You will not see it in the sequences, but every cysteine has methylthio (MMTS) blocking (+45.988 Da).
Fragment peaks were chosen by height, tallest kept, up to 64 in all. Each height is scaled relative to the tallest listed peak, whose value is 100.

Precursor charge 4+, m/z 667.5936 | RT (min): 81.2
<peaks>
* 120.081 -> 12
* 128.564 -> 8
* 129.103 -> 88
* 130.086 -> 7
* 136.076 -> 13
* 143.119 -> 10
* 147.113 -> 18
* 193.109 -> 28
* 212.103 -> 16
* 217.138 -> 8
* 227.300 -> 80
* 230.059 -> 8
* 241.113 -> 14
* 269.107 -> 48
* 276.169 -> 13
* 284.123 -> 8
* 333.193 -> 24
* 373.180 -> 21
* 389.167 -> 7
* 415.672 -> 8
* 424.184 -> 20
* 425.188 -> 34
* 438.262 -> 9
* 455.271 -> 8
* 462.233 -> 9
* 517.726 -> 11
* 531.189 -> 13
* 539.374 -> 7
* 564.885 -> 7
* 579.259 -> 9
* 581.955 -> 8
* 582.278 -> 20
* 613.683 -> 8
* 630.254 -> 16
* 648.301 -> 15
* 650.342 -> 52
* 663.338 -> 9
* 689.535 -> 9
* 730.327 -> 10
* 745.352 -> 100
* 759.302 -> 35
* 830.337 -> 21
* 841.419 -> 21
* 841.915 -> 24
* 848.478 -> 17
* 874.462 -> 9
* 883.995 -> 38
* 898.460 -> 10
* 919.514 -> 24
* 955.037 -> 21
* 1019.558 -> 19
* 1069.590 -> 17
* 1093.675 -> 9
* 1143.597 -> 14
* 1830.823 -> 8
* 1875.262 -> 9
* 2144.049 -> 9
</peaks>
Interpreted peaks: 129.103 y1-H2O, 130.086 y1-NH3, 147.113 y1, 241.113 a2, 269.107 b2, 284.123 int. PGE, 333.193 y2, 373.180 y6^2+, 415.672 b7^2+, 462.233 y3, 531.189 b4, 630.254 b5, 648.301 y5, 663.338 precursor-NH3^4+, 745.352 y6, 759.302 b6, 830.337 b7, 841.419 b15^2+, 841.915 b15^2+ isotope, 848.478 y14^2+, 883.995 y15^2+, 919.514 y16^2+, 955.037 y17^2+, 1019.558 y18^2+, 1143.597 y20^2+
Candidate: HMLCVEAAAIERPITLKPGEEWK, probability 0.99
Mods: only the fixed ones
Formula: C118H191N31O33S3
Theoretical neutral mass: 2666.3383 Da
Intensity explained: 57%
Backbone bonds with an ion: 14 of 22
Observed mass: 2666.345 Da
Stretches of unproven order: H1-M2, I10-T15, L16-K17, G19-E20

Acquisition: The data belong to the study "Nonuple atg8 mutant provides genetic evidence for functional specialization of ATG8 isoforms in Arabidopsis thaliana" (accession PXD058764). The biological material was derived from Arabidopsis thaliana. Experimental condition: strain: Col-0; material: seedlings, 7-day-old; extract: streptavidin pull-down of biotinylated proteins, on-bead trypsin digest. The sample was digested using trypsin. Instrument: Orbitrap Exploris 480 (fragmentation by HCD).